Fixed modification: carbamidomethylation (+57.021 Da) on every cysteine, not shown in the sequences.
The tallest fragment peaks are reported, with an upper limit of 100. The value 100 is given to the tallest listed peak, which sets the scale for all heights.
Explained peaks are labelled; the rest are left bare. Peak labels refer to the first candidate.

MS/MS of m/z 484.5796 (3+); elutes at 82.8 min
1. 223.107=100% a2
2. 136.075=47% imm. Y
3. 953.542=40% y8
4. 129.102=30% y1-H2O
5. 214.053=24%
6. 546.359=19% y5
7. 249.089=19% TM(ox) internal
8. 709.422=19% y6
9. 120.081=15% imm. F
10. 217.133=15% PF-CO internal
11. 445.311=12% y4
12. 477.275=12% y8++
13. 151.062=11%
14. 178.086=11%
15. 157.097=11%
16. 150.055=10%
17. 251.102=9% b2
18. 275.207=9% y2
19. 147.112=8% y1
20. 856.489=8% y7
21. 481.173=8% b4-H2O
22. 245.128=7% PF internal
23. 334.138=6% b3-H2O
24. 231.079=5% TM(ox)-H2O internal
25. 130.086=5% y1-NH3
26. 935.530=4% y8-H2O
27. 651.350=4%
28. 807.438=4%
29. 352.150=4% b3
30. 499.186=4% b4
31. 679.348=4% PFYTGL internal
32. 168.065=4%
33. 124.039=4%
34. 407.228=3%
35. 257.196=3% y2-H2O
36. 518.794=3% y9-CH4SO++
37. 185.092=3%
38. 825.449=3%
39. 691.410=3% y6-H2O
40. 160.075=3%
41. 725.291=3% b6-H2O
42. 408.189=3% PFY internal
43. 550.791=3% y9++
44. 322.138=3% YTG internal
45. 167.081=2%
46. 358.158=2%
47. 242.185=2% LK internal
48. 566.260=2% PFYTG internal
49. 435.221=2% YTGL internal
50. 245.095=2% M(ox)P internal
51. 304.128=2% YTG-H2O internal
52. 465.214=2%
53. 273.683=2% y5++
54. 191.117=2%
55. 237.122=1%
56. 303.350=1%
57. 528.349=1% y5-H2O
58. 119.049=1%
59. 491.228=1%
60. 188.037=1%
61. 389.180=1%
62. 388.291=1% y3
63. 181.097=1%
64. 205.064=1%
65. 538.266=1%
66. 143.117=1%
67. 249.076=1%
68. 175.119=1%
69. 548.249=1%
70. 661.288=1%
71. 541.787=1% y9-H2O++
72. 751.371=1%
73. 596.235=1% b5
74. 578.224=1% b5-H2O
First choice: SYTM(ox)PFYTGLKK - 99%
Theoretical neutral mass: 1450.7166 Da
Precursor neutral mass: 1450.717 Da

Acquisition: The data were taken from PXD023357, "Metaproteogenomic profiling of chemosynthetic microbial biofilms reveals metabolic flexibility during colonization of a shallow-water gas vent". Experimental condition: organism: microbial mat metagenome (Epsilon- and Gammaproteobacteria); material: filamentous microbial biofilm; setting: shallow-water marine gas vent, about 3 m depth; extract: total protein, Laemmli buffer and urea, in-gel trypsin digest; method: label-free nanoLC-MS/MS, C18, Q Exactive HF, data-dependent acquisition. Protease used: trypsin.